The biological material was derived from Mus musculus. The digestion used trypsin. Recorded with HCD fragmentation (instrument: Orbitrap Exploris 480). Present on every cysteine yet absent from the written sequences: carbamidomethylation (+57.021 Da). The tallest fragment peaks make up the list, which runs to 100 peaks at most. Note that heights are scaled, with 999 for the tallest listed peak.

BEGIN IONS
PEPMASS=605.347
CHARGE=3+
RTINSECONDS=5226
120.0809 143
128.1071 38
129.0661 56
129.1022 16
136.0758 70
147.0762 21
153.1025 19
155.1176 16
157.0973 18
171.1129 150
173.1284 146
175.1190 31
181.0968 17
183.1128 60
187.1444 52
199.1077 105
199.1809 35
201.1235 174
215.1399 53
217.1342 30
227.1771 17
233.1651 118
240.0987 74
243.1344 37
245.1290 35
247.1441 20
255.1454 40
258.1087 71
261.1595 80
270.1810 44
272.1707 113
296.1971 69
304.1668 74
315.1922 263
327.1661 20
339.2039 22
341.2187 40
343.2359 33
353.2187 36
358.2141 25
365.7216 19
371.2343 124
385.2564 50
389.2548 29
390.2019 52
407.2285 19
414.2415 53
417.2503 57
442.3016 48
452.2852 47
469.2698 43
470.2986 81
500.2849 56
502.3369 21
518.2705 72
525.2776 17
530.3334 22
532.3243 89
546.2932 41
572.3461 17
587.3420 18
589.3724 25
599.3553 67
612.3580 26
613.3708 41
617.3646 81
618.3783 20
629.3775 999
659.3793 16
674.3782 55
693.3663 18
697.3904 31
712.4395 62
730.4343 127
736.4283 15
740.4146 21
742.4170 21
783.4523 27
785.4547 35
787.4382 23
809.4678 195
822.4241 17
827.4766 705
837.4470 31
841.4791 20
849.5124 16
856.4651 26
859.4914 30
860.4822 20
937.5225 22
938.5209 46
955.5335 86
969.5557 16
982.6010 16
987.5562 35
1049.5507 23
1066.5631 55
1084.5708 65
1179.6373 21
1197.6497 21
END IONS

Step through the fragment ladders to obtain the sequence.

A precursor at m/z 605.347 with charge 3+ means a neutral mass of 1813.019 Da.

We read the y series from the C-terminus, starting from water plus a proton (19.018):
y1 175.1190: +156.1012 = R
y2 272.1707: +97.0517 = P
y3 385.2564: +113.0857 = L/I
y4 532.3243: +147.0679 = F
y5 629.3775: +97.0532 = P
y6 730.4343: +101.0568 = T
y7 827.4766: +97.0423 = P
y8 955.5335: +128.0569 = Q
y9 1084.5708: +129.0373 = E
y10 1197.6497: +113.0789 = L/I
Final y -> MH+: 616.38 = a gap, not read here

b series, N-terminal end first, starting from the mass of a proton (1.007):
b2 201.1235: +200.1162 = a gap that may be L/I + S, or T + V (this step gives no order)
b4 371.2343: +170.1108 = a gap that may be A + V, or G + L/I (this step gives no order)
b5 470.2986: +99.0643 = V
b6 617.3646: +147.0660 = F
b8 859.4914: +242.1268 = a gap that may be E + L/I, or K + N (this step gives no order)
b9 987.5562: +128.0648 = Q

Putting the steps together: (200.1162 Da)(170.1108 Da)VFLEQPTPFLPR. This is not a full sequence. L stands for leucine or isoleucine, which have the same mass.

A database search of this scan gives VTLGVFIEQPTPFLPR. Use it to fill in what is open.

200.1162 Da is VT, whose residues add up to 200.116.
170.1108 Da is LG, whose residues add up to 170.106.
Whole peptide: calculated 1813.014 Da, measured 1813.019.

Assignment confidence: 99%
Peak identities:
imm(F): 120.0809
internal-GV-CO: 129.1022
internal-GV: 157.0973
internal-LG: 171.1129
a2: 173.1284
y1: 175.1190
internal-PT-H2O: 181.0968
b2-H2O: 183.1128
internal-TL-CO: 187.1444
internal-PT: 199.1077
b2: 201.1235
internal-TL: 215.1399
internal-PF-CO: 217.1342
internal-FI-CO: 233.1651
internal-EQ-H2O: 240.0987
internal-IE: 243.1344
internal-PF: 245.1290
internal-VF: 247.1441
y2-NH3: 255.1454
internal-EQ: 258.1087
internal-FI: 261.1595
internal-LGV: 270.1810
y2: 272.1707
b3-H2O: 296.1971
internal-GVF: 304.1668
y5++: 315.1922
internal-QPT: 327.1661
a4: 343.2359
b4-H2O: 353.2187
internal-PFL: 358.2141
y6++: 365.7216
b4: 371.2343
y3: 385.2564
internal-FIE: 390.2019
y7++: 414.2415
internal-LGVF: 417.2503
a5: 442.3016
b5-H2O: 452.2852
y8-H2O++: 469.2698
b5: 470.2986
y4: 532.3243
a6: 589.3724
b6-H2O: 599.3553
y5-NH3: 612.3580
b6: 617.3646
y5: 629.3775
b7-H2O: 712.4395
y6: 730.4343
y7-H2O: 809.4678
y7: 827.4766
b8-H2O: 841.4791
b8: 859.4914
y8-H2O: 937.5225
y8-NH3: 938.5209
y8: 955.5335
b9-H2O: 969.5557
b9: 987.5562
y9-H2O: 1066.5631
y9: 1084.5708
y10-H2O: 1179.6373
y10: 1197.6497